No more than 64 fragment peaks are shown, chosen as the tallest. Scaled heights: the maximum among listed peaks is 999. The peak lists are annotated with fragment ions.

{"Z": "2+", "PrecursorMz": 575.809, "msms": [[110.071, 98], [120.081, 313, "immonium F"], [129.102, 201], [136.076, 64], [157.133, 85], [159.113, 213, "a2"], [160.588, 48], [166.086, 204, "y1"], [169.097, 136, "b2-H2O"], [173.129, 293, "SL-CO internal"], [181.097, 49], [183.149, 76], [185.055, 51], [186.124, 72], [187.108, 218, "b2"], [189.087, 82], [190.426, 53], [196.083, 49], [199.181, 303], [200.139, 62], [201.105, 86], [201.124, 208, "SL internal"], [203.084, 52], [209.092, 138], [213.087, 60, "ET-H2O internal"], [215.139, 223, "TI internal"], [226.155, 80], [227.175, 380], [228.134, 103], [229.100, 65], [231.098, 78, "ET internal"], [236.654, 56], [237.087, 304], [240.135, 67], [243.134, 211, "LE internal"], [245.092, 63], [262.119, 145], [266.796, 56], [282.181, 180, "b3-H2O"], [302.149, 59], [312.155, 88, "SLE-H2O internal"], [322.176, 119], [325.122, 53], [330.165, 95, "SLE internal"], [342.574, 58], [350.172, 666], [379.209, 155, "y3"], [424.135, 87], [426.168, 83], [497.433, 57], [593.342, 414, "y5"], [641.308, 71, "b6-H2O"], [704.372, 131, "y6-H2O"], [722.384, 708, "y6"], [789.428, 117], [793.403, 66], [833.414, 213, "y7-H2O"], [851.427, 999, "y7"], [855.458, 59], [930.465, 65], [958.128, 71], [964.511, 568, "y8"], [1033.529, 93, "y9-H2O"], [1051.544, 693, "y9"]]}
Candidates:
  VSLEETIRGF, probability 99%
Modified residues: none; Formula: C51H83N13O17; Monoisotopic mass: 1149.6030 Da; Matched intensity: 60%; Protein: ATP synthase subunit beta, mitochondrial (atp-2, P46561); Organism: Caenorhabditis elegans; Measured neutral mass: 1149.603 Da; Residues whose order the peaks leave open: T6-I7, R8-G9

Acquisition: Organism(s): Caenorhabditis elegans. Experimental condition: strain: syp-4::ha(ie29); gfp::cosa-1(meIs8); genotype: HA-tagged SYP-4, GFP-tagged COSA-1; material: meiotic nuclei from germline; time: young adult (48 hours after L1); medium: peptone-enriched nematode growth medium with E. coli OP50; treatment: bait: anti-HA antibody (SYP-4::HA); extract: anti-HA immunoprecipitation, in-gel digestion. The digesting enzyme was chymotrypsin.